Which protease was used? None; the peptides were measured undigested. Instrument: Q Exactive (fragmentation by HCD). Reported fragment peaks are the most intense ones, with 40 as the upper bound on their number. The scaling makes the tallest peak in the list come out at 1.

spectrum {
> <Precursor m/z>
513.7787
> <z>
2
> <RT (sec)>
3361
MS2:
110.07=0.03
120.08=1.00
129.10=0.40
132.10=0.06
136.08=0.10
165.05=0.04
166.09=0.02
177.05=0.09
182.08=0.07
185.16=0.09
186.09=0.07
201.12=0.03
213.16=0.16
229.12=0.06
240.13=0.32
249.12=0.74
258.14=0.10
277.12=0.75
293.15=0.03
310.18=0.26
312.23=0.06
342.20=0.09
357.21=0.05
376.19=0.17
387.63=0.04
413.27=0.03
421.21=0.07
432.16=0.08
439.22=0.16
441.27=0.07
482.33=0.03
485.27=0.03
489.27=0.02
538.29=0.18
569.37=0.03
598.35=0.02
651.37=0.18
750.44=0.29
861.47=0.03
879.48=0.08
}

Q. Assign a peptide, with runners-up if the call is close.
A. FEVLVEKY - 99%

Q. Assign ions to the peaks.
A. 182.08 y1, 310.18 y2, 439.22 y3, 538.29 y4, 651.37 y5, 750.44 y6, 879.48 y7, 277.12 b2, 376.19 b3, 489.27 b4, 293.15 y2-NH3, 421.21 y3-H2O, 861.47 y7-H2O, 249.12 a2, 185.16 internal VL-CO, 201.12 internal EV-CO, 213.16 internal VL, 229.12 internal EV, 240.13 internal EK-H2O, 258.14 internal EK, 312.23 internal VLV, 342.20 internal EVL, 357.21 internal VEK, 441.27 internal EVLV, 120.08 immonium F, 136.08 immonium Y

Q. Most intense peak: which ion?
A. m/z 120.08 is immonium F: the immonium ion of phenylalanine.

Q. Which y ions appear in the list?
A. y1, y2, y3, y4, y5, y6 and y7.